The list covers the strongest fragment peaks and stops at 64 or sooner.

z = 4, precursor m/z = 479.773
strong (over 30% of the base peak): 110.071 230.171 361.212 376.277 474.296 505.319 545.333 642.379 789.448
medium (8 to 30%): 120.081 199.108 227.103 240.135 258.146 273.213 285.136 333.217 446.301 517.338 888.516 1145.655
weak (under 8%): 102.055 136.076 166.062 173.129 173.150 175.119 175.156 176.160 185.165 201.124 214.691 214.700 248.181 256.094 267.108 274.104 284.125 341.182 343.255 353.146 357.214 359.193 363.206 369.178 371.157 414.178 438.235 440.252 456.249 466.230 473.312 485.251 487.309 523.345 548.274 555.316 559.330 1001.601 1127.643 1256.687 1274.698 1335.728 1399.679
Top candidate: (tmt)-MIAPEGSLVFHEK(tmt) [firm, 99%]
Modified residues: a TMT 6/10/11-plex tag on the N-terminus and a TMT 6/10/11-plex tag on K13 | Chemical formula: C82[13C]8H144N18[15N]2O23S | Calculated monoisotopic mass: 1915.0643 Da | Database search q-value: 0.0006 | Protein: Phosphatidylinositol transfer protein beta isoform (PITPNB, P48739) | Location: 74-86
Matched peaks: y1 at 376.277, y2 at 505.319, y4 at 789.448, y5 at 888.516, y6 at 1001.601, y8 at 1145.655, b1 at 361.212, b2 at 474.296, b3 at 545.333, b9 at 1127.643, b10 at 1274.698, y2-H2O at 487.309, b10-H2O at 1256.687, a1 at 333.217, a2 at 446.301, a3 at 517.338, internal-SL-CO at 173.129, internal-PE-CO at 199.108, internal-SL at 201.124, internal-PE at 227.103, internal-GSL-H2O at 240.135, internal-EGS-H2O at 256.094, internal-GSL at 258.146, internal-HE at 267.108, internal-EGS at 274.104, internal-PEG at 284.125, internal-FH at 285.136, internal-GSLV at 357.214, internal-PEGS at 371.157, internal-FHE at 414.178, Imm-E at 102.055, Imm-H at 110.071, Imm-F at 120.081, cleaved tag at 230.171

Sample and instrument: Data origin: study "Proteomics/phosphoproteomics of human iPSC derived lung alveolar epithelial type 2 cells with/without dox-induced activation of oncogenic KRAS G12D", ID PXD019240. The sample material stems from Homo sapiens. Sample details: strain: iPSC line with NKX2-1 GFP and SFTPC tdTomato reporters; material: iPSC-derived alveolar epithelial type 2 cells; genotype: doxycycline-inducible KRAS G12D in AAVS1; extract: whole proteome; tmt mix: doxycycline vs vehicle. The digesting enzyme was trypsin. The instrument in this experiment was Q Exactive HF-X. These are deconvoluted peaks, so an ion of higher charge, the precursor included, can appear at its 1+ m/z.